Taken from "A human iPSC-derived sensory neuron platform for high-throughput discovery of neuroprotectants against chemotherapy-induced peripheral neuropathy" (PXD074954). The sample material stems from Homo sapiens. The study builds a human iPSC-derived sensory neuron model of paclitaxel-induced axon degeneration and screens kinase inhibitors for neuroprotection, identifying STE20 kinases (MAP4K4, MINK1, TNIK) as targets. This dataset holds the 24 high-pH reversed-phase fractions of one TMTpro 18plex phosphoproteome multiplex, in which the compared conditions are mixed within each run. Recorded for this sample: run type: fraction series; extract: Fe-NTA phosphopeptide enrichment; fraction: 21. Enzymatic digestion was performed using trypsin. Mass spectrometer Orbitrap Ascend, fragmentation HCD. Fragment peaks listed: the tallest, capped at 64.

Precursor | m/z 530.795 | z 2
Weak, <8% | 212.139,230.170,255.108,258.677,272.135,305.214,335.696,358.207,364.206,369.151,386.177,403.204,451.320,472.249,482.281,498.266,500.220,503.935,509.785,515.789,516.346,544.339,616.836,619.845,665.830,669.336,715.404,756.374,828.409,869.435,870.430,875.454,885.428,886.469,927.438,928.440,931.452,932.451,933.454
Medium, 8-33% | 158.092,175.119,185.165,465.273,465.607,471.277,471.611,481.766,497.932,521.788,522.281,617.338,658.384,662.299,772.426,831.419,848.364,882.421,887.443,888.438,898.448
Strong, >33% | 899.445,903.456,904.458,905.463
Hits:
  (tmtpro)-GS(-h2o)LNGGNR | very likely
Molecular formula: C37[13C]7H74N14[15N]2O14; Matched intensity: 19%; Bond coverage: 5 of 7; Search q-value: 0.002; Protein: Bridge-like lipid transfer protein family member 1 (BLTP1, Q2LD37); Residues the ladder does not order: G1-L3
Annotated peaks: [(175.119, "y1"), (522.281, "p-NH3²⁺"), (658.384, "b4"), (521.788, "p-H2O²⁺"), (772.426, "b6"), (158.092, "y1-NH3"), (272.135, "y2-NH3"), (544.339, "b3"), (715.404, "b5"), (500.220, "y5-NH3"), (886.469, "b7"), (869.435, "b7-NH3"), (516.346, "a3"), (403.204, "y4"), (386.177, "y4-NH3"), (305.214, "tag ion")]